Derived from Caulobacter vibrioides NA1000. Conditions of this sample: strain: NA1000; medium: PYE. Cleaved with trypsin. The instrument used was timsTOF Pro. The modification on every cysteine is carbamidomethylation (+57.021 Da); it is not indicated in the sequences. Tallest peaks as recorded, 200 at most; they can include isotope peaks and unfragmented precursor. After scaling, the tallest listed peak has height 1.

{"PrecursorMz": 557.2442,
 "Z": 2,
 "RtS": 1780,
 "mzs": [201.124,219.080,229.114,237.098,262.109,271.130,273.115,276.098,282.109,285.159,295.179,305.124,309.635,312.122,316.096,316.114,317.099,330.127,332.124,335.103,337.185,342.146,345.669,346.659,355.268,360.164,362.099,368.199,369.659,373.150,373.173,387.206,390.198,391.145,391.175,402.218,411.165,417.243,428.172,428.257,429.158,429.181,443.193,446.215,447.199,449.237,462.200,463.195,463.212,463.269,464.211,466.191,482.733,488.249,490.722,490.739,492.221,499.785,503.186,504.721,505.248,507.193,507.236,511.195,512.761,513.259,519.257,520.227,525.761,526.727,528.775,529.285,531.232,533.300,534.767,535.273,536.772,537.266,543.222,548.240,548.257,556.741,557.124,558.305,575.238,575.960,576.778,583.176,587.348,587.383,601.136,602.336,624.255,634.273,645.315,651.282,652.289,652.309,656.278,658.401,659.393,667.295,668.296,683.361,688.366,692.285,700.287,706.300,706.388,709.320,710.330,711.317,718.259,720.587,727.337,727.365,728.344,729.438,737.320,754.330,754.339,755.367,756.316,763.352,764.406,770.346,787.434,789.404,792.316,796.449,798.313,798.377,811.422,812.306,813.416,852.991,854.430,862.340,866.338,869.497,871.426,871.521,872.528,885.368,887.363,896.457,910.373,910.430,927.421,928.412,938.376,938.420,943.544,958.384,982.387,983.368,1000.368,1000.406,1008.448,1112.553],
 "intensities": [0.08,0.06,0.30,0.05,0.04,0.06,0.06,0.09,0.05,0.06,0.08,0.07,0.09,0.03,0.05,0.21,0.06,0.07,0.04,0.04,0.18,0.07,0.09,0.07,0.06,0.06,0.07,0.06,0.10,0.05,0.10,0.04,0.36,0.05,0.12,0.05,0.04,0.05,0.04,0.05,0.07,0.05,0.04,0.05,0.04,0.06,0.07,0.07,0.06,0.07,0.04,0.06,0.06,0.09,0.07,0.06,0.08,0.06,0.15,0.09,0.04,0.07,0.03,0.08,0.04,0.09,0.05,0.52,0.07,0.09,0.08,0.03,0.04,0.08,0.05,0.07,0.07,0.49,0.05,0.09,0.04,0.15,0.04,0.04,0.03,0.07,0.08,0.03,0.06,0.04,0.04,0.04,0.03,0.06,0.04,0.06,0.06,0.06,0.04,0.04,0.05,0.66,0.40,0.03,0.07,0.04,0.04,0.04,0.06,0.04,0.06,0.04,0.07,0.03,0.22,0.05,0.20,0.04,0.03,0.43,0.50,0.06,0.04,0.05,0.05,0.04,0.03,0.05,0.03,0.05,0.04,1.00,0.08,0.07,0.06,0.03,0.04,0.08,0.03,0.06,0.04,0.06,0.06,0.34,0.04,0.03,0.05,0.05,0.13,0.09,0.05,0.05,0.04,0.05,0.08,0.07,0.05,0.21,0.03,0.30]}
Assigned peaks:
y3+ +QCR	463.212
y4+ +G	520.227
y5+ +F	667.295
y6+ +S	754.330
y7+ +M	885.368
y7++	443.193
y8+ +D	1000.406
b2+ +LD	229.114
b3+ +M	360.164
b4+ +S	447.199
b6+ +FG	651.282
y8-H2O+	982.387
y8-NH3+	983.368
b3-H2O+	342.146
b4-H2O+	429.181
a2+	201.124
parent-H2O++	548.240
y3+ iso1	464.211
y5+ iso1	668.296
Proposed peptide: LDMSFGQCR
Posterior probability: 99%
Modified residues: only the fixed ones
Molecular formula: C45H72N14O15S2
Theoretical neutral mass: 1112.4743 Da
Precursor mass error: -0.4 ppm
Share of listed intensity explained: 25%
Organism: Caulobacter vibrioides
Peptide ends: one end was not made by the enzyme
Order taken from the database: Q7-R9